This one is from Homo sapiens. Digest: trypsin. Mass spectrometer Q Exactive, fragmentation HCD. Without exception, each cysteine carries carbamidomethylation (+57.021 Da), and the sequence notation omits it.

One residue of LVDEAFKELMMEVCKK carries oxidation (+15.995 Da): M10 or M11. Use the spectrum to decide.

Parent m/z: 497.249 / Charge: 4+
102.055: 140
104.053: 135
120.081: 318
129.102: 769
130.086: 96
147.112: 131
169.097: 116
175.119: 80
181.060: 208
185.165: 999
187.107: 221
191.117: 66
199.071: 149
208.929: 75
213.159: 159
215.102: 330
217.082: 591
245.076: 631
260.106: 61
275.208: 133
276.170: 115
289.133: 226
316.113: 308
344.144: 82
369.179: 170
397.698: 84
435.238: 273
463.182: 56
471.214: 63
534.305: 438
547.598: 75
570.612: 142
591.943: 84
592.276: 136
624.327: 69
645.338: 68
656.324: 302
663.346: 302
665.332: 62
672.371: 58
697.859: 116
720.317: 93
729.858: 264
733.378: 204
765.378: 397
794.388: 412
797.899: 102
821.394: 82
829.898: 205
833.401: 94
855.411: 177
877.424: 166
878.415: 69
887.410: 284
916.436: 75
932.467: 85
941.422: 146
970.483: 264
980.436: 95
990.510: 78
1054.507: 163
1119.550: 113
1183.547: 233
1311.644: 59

Placement on M10 fits y6 2+ at 397.698 and y6 at 794.388; placement on M11 does not. The modified site is M10, giving LVDEAFKELM(+15.99)MEVCKK.

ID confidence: high, 99%
Explained peaks: 147.112 is y1 +K, 275.208 is y2 +K, 435.238 is y3 +C, 534.305 is y4 +V, 663.346 is y5 +E, 794.388 is y6 +M, 397.698 is y6 2+, 941.422 is y7 +M(+15.99), 471.214 is y7 2+, 1054.507 is y8 +L, 1183.547 is y9 +E, 592.276 is y9 2+, 1311.644 is y10 +K, 656.324 is y10 2+, 729.858 is y11 2+ +F, 765.378 is y12 2+ +A, 829.898 is y13 2+ +E, 887.410 is y14 2+ +D, 591.943 is y14 3+, 213.159 is b2 +LV, 932.467 is b8, 129.102 is y1-H2O, 130.086 is y1-NH3, 645.338 is y5-H2O, 877.424 is y7-CH4SO, 990.510 is y8-CH4SO, 1119.550 is y9-CH4SO, 624.327 is y10-CH4SO 2+, 697.859 is y11-CH4SO 2+, 733.378 is y12-CH4SO 2+, 797.899 is y13-CH4SO 2+, 855.411 is y14-CH4SO 2+, 185.165 is a2, 187.107 is internal-VD-CO, 215.102 is internal-VD, 217.082 is internal-DE-CO, 245.076 is internal-DE, 260.106 is internal-VC, 276.170 is internal-FK, 289.133 is internal-CK, 316.113 is internal-DEA, 344.144 is internal-VDE, 463.182 is internal-DEAF, 102.055 is Imm-E, 104.053 is Imm-M, 120.081 is Imm-F